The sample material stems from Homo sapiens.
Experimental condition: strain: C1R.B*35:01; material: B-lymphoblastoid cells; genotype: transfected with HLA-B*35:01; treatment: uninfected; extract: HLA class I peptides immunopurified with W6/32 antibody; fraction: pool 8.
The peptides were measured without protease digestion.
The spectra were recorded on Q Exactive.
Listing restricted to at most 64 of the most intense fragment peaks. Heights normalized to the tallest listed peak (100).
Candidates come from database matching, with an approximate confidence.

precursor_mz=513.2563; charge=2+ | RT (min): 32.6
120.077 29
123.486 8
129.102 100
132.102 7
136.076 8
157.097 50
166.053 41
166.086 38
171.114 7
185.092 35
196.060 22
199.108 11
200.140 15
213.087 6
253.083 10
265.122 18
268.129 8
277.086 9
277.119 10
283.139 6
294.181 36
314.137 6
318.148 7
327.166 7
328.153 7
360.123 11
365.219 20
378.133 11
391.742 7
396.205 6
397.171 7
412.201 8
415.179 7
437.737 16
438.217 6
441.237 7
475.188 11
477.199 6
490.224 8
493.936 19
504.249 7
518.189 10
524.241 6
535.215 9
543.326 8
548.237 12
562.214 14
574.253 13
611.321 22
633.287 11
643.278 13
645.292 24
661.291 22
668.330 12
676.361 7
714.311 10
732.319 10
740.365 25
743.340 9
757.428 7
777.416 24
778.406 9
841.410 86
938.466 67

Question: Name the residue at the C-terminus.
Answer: Residue: phenylalanine (F).

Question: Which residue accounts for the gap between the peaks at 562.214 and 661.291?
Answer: The match is valine (V): gap 99.077, residue mass 99.068.

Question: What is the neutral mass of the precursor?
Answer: From (m/z − 1.00728) × 2 we get 1024.498 Da.

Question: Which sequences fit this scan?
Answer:
1. SPTEM[Oxidation]VAKF [high]

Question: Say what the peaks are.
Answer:
166.086,y(1)
294.181,y(2)
365.219,y(3)
611.321,y(5)
740.365,y(6)
841.410,y(7)
938.466,y(8)
185.092,b(2)
415.179,b(4)
562.214,b(5)
661.291,b(6)
732.319,b(7)
676.361,y(6)-CH4SO
777.416,y(7)-CH4SO
412.201,y(7)-H2O^2
268.129,b(3)-H2O
397.171,b(4)-H2O
643.278,b(6)-H2O
714.311,b(7)-H2O
157.097,a(2)
633.287,a(6)
504.249,precursor-H2O^2
171.114,internal VA
199.108,internal PT
200.140,internal AK
277.086,internal EM[Oxidation]
318.148,internal M[Oxidation]VA
360.123,internal TEM[Oxidation]-H2O
378.133,internal TEM[Oxidation]
475.188,internal PTEM[Oxidation]
477.199,internal TEM[Oxidation]V
574.253,internal PTEM[Oxidation]V
645.292,internal PTEM[Oxidation]VA